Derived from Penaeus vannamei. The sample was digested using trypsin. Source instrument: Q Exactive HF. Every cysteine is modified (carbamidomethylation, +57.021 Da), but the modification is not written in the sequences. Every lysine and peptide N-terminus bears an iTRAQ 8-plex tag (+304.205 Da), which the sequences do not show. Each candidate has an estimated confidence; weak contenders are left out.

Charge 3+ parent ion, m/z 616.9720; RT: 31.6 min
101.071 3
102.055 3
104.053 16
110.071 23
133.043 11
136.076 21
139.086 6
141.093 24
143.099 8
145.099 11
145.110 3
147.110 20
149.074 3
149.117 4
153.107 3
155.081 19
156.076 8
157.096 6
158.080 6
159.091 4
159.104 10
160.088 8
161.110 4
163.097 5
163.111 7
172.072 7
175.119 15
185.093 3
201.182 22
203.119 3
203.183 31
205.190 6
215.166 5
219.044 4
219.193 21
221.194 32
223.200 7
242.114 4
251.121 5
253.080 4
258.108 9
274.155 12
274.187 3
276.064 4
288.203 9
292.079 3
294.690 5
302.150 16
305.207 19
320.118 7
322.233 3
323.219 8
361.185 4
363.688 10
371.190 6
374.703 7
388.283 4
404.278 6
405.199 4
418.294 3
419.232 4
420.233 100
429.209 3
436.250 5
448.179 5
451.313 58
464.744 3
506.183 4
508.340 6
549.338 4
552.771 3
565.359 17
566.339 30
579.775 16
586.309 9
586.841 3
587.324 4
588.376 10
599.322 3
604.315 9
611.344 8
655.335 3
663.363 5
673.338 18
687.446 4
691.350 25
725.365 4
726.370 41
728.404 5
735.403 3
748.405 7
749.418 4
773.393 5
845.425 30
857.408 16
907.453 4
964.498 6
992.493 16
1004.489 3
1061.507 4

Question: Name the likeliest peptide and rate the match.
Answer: DPSSPGFMCDK [near certain]

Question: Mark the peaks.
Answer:
451.313 → y1
566.339 → y2
726.370 → y3
363.688 → y3^2+
857.408 → y4
429.209 → y4^2+
1004.489 → y5
1061.507 → y6
579.775 → y7^2+
420.233 → b1
604.315 → b3
691.350 → b4
845.425 → b6
992.493 → b7
586.309 → b3-H2O
673.338 → b4-H2O
964.498 → a7
302.150 → PGF internal
104.053 → imm M
133.043 → imm C(cam)

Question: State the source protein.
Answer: Peritrophin-44-like protein (C7M84_000705, A0A3R7PRT5), residues 81 to 91.